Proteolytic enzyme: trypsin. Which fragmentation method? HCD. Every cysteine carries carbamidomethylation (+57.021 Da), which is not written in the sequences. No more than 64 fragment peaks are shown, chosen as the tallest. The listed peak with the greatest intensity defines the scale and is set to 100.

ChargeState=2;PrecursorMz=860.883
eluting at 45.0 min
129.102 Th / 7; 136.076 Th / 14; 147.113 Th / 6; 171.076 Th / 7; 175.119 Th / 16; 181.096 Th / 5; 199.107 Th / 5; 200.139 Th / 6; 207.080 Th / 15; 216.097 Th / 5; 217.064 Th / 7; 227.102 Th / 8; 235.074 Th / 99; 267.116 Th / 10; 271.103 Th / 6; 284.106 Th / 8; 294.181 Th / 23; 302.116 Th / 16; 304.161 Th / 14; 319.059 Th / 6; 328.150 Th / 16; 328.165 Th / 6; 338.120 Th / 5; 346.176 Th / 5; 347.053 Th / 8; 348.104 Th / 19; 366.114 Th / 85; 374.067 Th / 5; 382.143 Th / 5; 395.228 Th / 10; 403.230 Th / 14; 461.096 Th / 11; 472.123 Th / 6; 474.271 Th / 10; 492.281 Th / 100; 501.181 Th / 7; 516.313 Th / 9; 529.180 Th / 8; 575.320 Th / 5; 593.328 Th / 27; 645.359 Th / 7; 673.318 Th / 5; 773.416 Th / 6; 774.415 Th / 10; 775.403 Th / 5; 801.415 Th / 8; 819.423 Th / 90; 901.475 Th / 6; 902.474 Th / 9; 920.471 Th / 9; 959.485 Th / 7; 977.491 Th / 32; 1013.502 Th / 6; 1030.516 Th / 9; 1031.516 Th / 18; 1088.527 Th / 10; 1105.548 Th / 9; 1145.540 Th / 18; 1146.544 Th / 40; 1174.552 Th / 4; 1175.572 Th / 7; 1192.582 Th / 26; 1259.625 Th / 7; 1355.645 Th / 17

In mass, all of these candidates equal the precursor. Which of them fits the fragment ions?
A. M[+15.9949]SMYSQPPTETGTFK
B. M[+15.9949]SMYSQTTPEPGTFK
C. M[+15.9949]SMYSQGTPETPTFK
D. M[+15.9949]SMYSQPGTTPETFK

The answer is C. The counts of b and y ions that match are 10 for A, 11 for B, 14 for C and 10 for D.

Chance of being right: 99%
Assigned peaks: {"y1-H2O": 129.102, "immonium Y": 136.076, "y1": 147.113, "b2-CH4SO": 171.076, "int TP-H2O": 181.096, "int TP": 199.107, "a2": 207.080, "int SQ": 216.097, "b2-H2O": 217.064, "int PE": 227.102, "b2": 235.074, "y2": 294.181, "b3-CH4SO": 302.116, "int TPE": 328.150, "int PTF-H2O": 328.165, "a3": 338.120, "int PTF": 346.176, "b3-H2O": 348.104, "b3": 366.114, "int SMY": 382.143, "y3": 395.228, "y4-H2O": 474.271, "y4": 492.281, "a4": 501.181, "b4": 529.180, "y5-H2O": 575.320, "y5": 593.328, "int PETPTF": 673.318, "y7-H2O": 801.415, "y7": 819.423, "y8": 920.471, "y9-H2O": 959.485, "y9": 977.491, "y10-NH3": 1088.527, "y10": 1105.548, "y11": 1192.582, "y12": 1355.645}